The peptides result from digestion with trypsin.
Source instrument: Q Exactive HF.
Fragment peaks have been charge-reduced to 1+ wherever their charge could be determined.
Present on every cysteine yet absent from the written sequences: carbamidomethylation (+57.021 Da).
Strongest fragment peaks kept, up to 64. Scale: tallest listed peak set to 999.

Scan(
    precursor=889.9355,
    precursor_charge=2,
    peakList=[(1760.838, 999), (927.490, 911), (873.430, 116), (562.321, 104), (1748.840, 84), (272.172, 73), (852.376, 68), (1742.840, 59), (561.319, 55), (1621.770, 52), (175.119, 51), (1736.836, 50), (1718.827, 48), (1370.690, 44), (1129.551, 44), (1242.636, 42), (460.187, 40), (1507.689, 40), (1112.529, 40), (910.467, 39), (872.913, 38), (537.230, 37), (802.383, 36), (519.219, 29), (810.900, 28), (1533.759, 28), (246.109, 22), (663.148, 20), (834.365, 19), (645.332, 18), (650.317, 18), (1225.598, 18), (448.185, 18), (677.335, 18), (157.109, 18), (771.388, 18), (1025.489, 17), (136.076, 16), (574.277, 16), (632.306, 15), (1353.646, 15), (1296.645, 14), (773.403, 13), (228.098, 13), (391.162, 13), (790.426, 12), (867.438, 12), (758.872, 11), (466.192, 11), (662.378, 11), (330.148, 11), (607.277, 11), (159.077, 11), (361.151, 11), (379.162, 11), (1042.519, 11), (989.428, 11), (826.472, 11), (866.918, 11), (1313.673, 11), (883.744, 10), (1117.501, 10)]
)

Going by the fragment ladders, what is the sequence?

The precursor sits at m/z 889.9355 with charge 2+, so the neutral mass is 1777.856 Da.

y ladder from the C-terminus, baseline water + proton = 19.018:
y1 175.119: +156.101 = R
y2 272.172: +97.053 = P
y ion 662.378: +390.206 = a gap that this step does not resolve
y ion 790.426: +128.048 = Q
y ion 927.490: +137.064 = H
y ion 1042.519: +115.029 = D
y ion 1129.551: +87.032 = S
y ion 1242.636: +113.085 = L/I
y ion 1313.673: +71.037 = A
y ion 1370.690: +57.017 = G
y ion 1533.759: +163.069 = Y
From the last y ion to the whole peptide (MH+): 245.10 = a gap that this step does not resolve

b series from the N-terminal end, starting value H+ (1.007):
b2 159.077: +158.070 = possibly A + S, or G + T
b3 246.109: +87.032 = S
b5 466.192: +220.083 = possibly G + Y
b6 537.230: +71.038 = A
b7 650.317: +113.087 = L/I
b9 852.376: +202.059 = possibly A + M, or D + S
b10 989.428: +137.052 = H
b11 1117.501: +128.073 = Q
b ion 1507.689: +390.188 = a gap that this step does not resolve
Beyond the last b ion, up to the whole peptide (MH+, less water): 253.16 = possibly P + R

What the steps support is <gap 158.070>SYGALSDHQ<gap 390.188>PR; they leave the rest open. Any L could be I.

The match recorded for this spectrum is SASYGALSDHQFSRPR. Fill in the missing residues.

158.070 Da is SA, whose residues add up to 158.069.
390.188 Da is FSR, whose residues add up to 390.202.
The whole peptide comes to 1777.850 Da, against 1777.856 measured.

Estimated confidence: 99%
What each peak is: y7 = 927.490, y2 = 272.172, b9 = 852.376, y1 = 175.119, y12 = 1370.690, y9 = 1129.551, y10 = 1242.636, b14 = 1507.689, y9-NH3 = 1112.529, y7-NH3 = 910.467, b6 = 537.230, y14-NH3++ = 802.383, b6-H2O = 519.219, y14++ = 810.900, y13 = 1533.759, b3 = 246.109, b9-H2O = 834.365, b7 = 650.317, y10-NH3 = 1225.598, b5-H2O = 448.185, y12-NH3++ = 677.335, y1-H2O = 157.109, y8-NH3 = 1025.489, immonium Y = 136.076, b7-H2O = 632.306, y11-NH3 = 1296.645, y6-NH3 = 773.403, b3-H2O = 228.098, b4-H2O = 391.162, y6 = 790.426, y13-NH3++ = 758.872, b5 = 466.192, y5 = 662.378, b2 = 159.077, int. ASYG = 379.162, y8 = 1042.519, b10 = 989.428, y11 = 1313.673, b11 = 1117.501